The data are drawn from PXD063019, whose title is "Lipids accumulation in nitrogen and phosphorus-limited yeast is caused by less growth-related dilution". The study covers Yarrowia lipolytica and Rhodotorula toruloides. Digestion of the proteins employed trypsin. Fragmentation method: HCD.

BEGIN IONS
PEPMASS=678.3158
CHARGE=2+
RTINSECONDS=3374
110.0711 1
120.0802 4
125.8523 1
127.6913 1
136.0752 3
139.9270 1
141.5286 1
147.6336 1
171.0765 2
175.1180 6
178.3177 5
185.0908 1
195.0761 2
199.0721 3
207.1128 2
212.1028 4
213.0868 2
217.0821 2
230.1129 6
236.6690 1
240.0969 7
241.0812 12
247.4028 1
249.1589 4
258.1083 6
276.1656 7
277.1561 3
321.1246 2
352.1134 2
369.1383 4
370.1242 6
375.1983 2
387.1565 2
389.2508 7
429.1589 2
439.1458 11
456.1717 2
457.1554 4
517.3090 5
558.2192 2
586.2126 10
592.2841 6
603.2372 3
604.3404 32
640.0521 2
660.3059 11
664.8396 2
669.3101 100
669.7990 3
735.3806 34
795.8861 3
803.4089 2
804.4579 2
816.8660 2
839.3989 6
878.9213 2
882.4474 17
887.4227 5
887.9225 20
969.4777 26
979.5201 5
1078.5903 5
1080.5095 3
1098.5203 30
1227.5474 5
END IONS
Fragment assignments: 175.1180 y1 +R, 276.1656 y2 +T, 389.2508 y3 +L, 517.3090 y4 +Q, 604.3404 y5 +S, 735.3806 y6 +M, 882.4474 y7 +F, 969.4777 y8 +S, 1098.5203 y9 +E, 258.1083 b2 +QE, 1080.5095 y9-H2O, 240.0969 b2-H2O, 241.0812 b2-NH3, 369.1383 b3-H2O, 370.1242 b3-NH3, 456.1717 b4-H2O, 457.1554 b4-NH3, 603.2372 b5-H2O, 230.1129 a2, 669.3101 precursor-H2O++, 669.7990 precursor-NH3++, 199.0721 internal ES-H2O, 217.0821 internal ES, 120.0802 Imm-F
Peptide candidates:
1. QEESFMSQLTR 0.99
PTMs: none; Elemental formula: C56H90N16O21S; Monoisotopic mass: 1354.6187 Da; Precursor error: -1.2 ppm; Matched intensity: 69%; Backbone bonds with an ion: 9 of 10; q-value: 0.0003; Stretches of unproven order: Q1-E2